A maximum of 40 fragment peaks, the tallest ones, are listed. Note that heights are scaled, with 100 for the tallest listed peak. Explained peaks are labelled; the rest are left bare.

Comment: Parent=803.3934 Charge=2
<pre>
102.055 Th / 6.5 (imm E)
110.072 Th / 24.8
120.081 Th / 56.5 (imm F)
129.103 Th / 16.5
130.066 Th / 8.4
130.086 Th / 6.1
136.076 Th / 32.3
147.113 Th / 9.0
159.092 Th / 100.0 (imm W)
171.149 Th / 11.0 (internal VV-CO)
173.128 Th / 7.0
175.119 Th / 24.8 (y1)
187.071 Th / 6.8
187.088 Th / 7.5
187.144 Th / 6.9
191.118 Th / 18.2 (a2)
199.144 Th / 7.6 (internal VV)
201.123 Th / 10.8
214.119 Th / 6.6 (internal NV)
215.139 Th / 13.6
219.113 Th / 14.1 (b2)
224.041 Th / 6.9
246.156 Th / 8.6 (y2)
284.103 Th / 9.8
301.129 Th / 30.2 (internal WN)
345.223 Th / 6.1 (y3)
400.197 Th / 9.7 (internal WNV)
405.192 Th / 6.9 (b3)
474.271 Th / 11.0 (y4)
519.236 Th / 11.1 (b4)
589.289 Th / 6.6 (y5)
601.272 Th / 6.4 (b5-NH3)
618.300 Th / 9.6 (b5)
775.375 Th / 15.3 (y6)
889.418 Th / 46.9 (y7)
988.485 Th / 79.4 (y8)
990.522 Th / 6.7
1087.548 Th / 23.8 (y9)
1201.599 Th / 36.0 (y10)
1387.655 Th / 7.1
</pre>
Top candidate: AFWNVVNWDEVAR
Certainty: 99%
Formula: C75H104N20O20 | Theoretical neutral mass: 1604.7736 Da | Precursor error: -0.8 ppm | Explained intensity: 75% | Protein's organism: Bacillus subtilis

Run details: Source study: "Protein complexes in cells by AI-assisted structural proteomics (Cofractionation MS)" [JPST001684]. Source organism: Bacillus subtilis subsp. subtilis str. 168. Sample conditions: strain: 168. Protein cleavage by trypsin. Instrument for these spectra: Q Exactive.